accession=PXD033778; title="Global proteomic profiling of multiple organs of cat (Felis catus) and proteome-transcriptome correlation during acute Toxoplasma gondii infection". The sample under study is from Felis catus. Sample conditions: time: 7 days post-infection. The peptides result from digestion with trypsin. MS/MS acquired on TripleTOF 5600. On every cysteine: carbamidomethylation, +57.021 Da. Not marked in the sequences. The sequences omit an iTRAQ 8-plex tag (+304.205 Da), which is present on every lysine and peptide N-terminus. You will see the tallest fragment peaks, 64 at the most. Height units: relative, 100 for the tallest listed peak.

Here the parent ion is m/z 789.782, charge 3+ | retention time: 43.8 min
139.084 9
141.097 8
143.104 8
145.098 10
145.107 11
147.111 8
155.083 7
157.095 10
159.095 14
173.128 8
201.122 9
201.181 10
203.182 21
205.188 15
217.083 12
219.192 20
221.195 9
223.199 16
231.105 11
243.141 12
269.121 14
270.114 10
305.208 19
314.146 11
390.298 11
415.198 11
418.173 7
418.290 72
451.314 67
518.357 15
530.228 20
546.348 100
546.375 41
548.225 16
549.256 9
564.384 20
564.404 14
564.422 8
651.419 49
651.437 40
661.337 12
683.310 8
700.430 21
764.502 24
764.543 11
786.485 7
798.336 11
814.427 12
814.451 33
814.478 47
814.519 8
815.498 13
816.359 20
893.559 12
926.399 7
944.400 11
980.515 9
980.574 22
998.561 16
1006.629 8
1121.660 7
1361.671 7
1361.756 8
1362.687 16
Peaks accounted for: 451.314: y1, 564.404: y2, 651.437: y3, 893.559: y5, 1006.629: y6, 1121.660: y7, 418.290: b1, 546.348: b2, 700.430: b4, 814.478: b5, 998.561: b7, 390.298: a1, 518.357: a2
Candidate: IQPGNPSFTDLELSLK
P(correct): 99%
Theoretical neutral mass: 2366.3307 Da
Bond coverage: 11 of 15
Protein: AP complex subunit beta (AP1B1, A0ABI7ZHA8)
Location: 914-929
Species: Felis catus